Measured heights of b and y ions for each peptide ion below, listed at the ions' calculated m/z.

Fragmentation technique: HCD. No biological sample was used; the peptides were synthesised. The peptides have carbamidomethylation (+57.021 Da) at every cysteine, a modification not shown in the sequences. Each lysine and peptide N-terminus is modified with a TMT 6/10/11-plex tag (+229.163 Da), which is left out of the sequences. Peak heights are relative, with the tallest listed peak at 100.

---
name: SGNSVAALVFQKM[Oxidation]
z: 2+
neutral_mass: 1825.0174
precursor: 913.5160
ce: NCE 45
Mz: [317.202, 374.224, 488.267, 523.311, 575.299, 674.367, 745.404, 798.438, 816.441, 929.525, 1010.591, 1028.594, 1175.662, 1303.721]
ab: [19, 13, 34, 1, 70, 60, 91, 5, 100, 53, 2, 22, 6, 2]
ion: ["b1", "b2", "b3", "y2", "b4", "b5", "b6", "y4", "b7", "b8", "y6", "b9", "b10", "b11"]

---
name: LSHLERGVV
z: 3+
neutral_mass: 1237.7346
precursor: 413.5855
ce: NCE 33
Mz: [118.086, 284.176, 336.706, 340.718, 343.254, 405.235, 430.277, 448.751, 483.290, 511.801, 559.320, 561.335, 567.345, 672.404, 680.429, 809.463, 896.495]
ab: [16, 32, 2, 5, 29, 15, 100, 5, 7, 21, 66, 15, 39, 78, 1, 3, 2]
ion: ["y1", "b3++", "y6++", "b4++", "b1", "y7++", "y4", "y8++", "b6++", "b7++", "y5", "b8++", "b3", "y6", "b4", "y7", "y8"]

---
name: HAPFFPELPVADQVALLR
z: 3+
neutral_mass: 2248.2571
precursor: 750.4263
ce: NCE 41
Mz: [175.119, 219.637, 268.163, 288.203, 341.697, 367.229, 401.287, 415.232, 438.266, 463.758, 472.324, 528.279, 535.319, 541.322, 571.393, 682.387, 699.451, 814.478, 829.456, 885.515, 984.584, 1055.551, 1081.636, 1168.635, 1194.720, 1323.763, 1420.816]
ab: [20, 4, 24, 5, 23, 49, 4, 10, 100, 2, 9, 3, 4, 2, 7, 43, 36, 12, 35, 29, 12, 7, 50, 1, 4, 1, 4]
ion: ["y1", "b2++", "b3++", "y2", "b4++", "b1", "y3", "b5++", "b2", "b6++", "y4", "b7++", "b3", "y10++", "y5", "b4", "y6", "y7", "b5", "y8", "y9", "b7", "y10", "b8", "y11", "y12", "y13"]

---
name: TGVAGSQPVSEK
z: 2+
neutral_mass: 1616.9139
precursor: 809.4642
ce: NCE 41
Mz: [331.218, 376.276, 388.239, 487.308, 505.318, 558.345, 592.350, 615.366, 691.419, 702.398, 788.472, 830.457, 1026.578, 1060.584, 1131.621]
ab: [40, 73, 65, 84, 23, 48, 71, 37, 11, 43, 100, 61, 13, 12, 9]
ion: ["b1", "y1", "b2", "b3", "y2", "b4", "y3", "b5", "y4", "b6", "y5", "b7", "b9", "y8", "y9"]

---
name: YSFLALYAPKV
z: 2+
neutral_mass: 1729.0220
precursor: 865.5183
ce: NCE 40
Mz: [393.234, 475.344, 480.266, 572.397, 627.334, 643.434, 740.418, 806.497, 806.979, 811.455, 919.581, 924.539, 990.619, 1087.603, 1158.640, 1250.771]
ab: [28, 7, 37, 100, 41, 32, 51, 16, 2, 71, 5, 39, 7, 16, 8, 2]
ion: ["b1", "y2", "b2", "y3", "b3", "y4", "b4", "y5", "b10++", "b5", "y6", "b6", "y7", "b7", "b8", "y9"]

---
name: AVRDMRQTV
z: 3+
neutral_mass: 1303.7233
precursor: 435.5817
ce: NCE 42
Mz: [118.086, 219.134, 278.692, 301.207, 336.206, 400.276, 401.726, 479.776, 503.294, 634.334, 749.361, 802.444]
ab: [30, 21, 30, 96, 100, 57, 31, 48, 13, 31, 14, 9]
ion: ["y1", "y2", "b3++", "b1", "b4++", "b2", "b5++", "b6++", "y4", "y5", "y6", "b5"]